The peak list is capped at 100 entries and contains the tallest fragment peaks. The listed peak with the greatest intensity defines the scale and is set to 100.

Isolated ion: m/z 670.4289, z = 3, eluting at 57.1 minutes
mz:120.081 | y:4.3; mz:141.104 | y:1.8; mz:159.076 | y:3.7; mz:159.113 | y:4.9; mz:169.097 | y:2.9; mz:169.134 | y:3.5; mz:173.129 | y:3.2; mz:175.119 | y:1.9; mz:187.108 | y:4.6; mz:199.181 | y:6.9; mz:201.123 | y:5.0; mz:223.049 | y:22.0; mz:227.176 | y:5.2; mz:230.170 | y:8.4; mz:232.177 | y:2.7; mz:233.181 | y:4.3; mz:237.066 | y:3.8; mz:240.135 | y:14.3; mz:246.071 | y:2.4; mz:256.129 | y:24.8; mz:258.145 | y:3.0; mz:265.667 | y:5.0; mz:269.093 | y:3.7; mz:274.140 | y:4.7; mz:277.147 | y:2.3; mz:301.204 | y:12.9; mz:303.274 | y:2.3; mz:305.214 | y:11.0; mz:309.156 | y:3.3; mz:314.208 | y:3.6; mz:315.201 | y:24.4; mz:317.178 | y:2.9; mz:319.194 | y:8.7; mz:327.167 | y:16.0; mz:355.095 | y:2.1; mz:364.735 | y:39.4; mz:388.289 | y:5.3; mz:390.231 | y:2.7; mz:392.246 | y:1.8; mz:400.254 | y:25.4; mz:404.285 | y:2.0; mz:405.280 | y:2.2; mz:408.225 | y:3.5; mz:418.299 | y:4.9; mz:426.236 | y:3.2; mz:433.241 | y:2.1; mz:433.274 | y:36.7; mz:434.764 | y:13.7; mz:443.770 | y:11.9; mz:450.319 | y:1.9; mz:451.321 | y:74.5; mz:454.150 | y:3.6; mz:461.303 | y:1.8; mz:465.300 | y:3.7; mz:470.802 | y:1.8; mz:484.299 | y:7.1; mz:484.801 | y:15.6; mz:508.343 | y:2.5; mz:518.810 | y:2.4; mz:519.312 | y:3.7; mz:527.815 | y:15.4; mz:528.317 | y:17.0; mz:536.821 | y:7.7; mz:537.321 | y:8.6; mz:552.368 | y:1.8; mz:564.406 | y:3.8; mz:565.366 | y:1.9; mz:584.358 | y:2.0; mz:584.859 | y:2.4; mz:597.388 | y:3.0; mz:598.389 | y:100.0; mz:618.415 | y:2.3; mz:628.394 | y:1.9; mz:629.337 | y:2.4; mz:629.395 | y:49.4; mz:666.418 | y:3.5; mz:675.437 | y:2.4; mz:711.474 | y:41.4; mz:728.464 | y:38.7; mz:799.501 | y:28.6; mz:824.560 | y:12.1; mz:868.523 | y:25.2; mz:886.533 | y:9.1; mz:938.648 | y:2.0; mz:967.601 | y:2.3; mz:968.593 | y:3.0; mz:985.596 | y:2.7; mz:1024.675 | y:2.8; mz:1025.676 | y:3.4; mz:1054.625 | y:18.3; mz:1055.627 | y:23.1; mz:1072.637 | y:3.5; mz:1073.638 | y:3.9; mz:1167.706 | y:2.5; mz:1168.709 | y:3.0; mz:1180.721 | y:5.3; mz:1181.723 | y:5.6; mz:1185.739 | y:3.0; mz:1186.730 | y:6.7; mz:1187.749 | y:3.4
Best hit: (+304.21)-QPVVASVSLLIFK(+304.21), confident
Mods: a TMTpro tag on the N-terminus and a TMTpro tag on K13; Monoisotopic mass: 2008.2582 Da; Share of listed intensity explained: 59%; Bond coverage: 11 of 12; Source protein: Enoyl-[acyl-carrier-protein] reductase, mitochondrial (MECR, Q9BV79); Location: 291-303; Observed mass: 2008.265 Da; Order taken from the database: P2-V3
Peak labels: 120.081 = immonium F | 159.076 = internal-AS | 159.113 = internal-SV-CO | 169.097 = internal-SV-H2O | 173.129 = internal-SL-CO | 187.108 = internal-SV | 199.181 = internal-LL-CO | 201.123 = internal-SL | 227.176 = internal-LL | 240.135 = internal-VAS-H2O | 256.129 = internal-SVS-H2O | 258.145 = internal-VAS | 274.140 = internal-SVS | 305.214 = cleaved tag | 314.208 = internal-SLL | 405.280 = a1 | 433.274 = b1 | 451.321 = y1 | 598.389 = y2 | 629.395 = b3 | 711.474 = y3 | 728.464 = b4 | 799.501 = b5 | 824.560 = y4 | 868.523 = b6-H2O | 886.533 = b6 | 985.596 = b7 | 1024.675 = y6 | 1025.676 = y6 13C | 1054.625 = b8-H2O | 1055.627 = b8-H2O 13C | 1072.637 = b8 | 1073.638 = b8 13C | 1167.706 = b9-H2O | 1168.709 = b9-H2O 13C

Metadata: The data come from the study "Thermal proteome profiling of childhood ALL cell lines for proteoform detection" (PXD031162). Source species: Homo sapiens. Experimental condition: material: cells; health: childhood B cell precursor acute lymphoblastic leukemia; extract: soluble protein after heat treatment; fraction: 56. Protein digestion was performed with trypsin. Fragmentation was carried out by HCD, with Q Exactive HF as the instrument.